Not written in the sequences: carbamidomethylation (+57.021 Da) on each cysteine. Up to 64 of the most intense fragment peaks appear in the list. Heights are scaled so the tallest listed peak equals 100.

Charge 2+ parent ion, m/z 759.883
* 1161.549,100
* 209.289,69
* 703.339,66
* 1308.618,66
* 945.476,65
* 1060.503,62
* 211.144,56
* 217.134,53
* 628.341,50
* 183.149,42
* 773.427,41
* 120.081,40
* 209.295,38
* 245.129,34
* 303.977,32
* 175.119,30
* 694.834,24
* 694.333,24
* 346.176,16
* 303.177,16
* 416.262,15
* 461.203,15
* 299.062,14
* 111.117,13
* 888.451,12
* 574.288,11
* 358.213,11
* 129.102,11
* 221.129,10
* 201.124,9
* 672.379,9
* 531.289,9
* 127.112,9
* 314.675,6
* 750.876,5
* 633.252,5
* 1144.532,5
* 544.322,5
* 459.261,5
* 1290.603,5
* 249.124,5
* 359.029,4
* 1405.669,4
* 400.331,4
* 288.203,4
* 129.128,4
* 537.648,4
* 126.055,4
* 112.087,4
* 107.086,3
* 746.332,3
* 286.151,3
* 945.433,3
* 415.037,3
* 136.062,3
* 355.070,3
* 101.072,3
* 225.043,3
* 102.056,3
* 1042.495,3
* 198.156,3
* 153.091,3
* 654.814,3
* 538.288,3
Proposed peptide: LPFTDGDTQQLQR (very strong, 99%)
Modifications: none
Molecular formula: C65H103N19O23
Backbone bonds with an ion: 12 of 12
From protein: Rap1 GTPase-activating protein 2 (Rap1gap2, Q5SVL6)
Protein positions: 320-332
Precursor neutral mass: 1517.751 Da
Stretches of unproven order: none
Annotated peaks: 175.119 y1 | 303.177 y2 | 416.262 y3 | 544.322 y4 | 672.379 y5 | 773.427 y6 | 888.451 y7 | 945.476 y8 | 1060.503 y9 | 1161.549 y10 | 1308.618 y11 | 654.814 y11^2 | 1405.669 y12 | 703.339 y12^2 | 211.144 b2 | 358.213 b3 | 459.261 b4 | 574.288 b5 | 746.332 b7 | 286.151 y2-NH3 | 1042.495 y9-H2O | 1144.532 y10-NH3 | 1290.603 y11-H2O | 694.333 y12-H2O^2 | 183.149 a2 | 750.876 prec-H2O^2 | 217.134 int. PF-CO | 221.129 int. FT-CO | 245.129 int. PF | 249.124 int. FT | 346.176 int. PFT | 461.203 int. PFTD | 633.252 int. PFTDGD | 101.072 immonium Q | 112.087 immonium R-NH3 | 120.081 immonium F | 694.834 y12-H2O^2 13C

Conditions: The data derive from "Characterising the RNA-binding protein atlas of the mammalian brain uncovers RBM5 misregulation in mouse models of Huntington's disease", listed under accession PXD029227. The sample derives from Mus musculus. Experimental condition: material: brain hemisphere dissociated cells; genotype: wild type (R6/2 littermate); treatment: not cross-linked; extract: oligo(dT) pull-down of RNA-bound peptides; method: Q Exactive HF, C18 nanoLC, DDA. Proteins were cut into peptides with trypsin. The technique used to fragment the peptides was HCD.